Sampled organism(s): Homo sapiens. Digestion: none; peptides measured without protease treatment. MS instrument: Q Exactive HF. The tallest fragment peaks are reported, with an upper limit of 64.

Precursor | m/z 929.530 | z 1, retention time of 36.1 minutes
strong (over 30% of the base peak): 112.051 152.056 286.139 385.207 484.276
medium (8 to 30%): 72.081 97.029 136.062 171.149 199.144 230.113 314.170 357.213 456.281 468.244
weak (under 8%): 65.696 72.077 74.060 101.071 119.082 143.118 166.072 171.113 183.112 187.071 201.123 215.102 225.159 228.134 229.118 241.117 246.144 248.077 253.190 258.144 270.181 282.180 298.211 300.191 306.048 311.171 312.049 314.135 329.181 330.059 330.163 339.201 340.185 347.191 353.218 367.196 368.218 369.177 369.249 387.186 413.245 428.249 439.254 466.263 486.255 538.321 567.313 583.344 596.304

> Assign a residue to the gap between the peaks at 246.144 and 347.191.
Spacing 101.047 -> threonine (T), residue mass 101.048.

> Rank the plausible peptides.
- VVDAVVTQV [near certain]

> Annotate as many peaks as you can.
{"246.144": "y2", "347.191": "y3", "199.144": "b2", "314.170": "b3", "385.207": "b4", "484.276": "b5", "583.344": "b6", "228.134": "y2-H2O", "329.181": "y3-H2O", "428.249": "y4-H2O", "367.196": "b4-H2O", "466.263": "b5-H2O", "171.149": "a2", "357.213": "a4", "456.281": "a5", "143.118": "internal AV-CO", "171.113": "internal AV", "183.112": "internal VT-H2O", "187.071": "internal DA", "201.123": "internal VT", "215.102": "internal VD", "230.113": "internal TQ", "270.181": "internal AVV", "282.180": "internal VVT-H2O", "286.139": "internal VDA", "300.191": "internal VVT", "72.081": "imm V", "74.060": "imm T", "101.071": "imm Q"}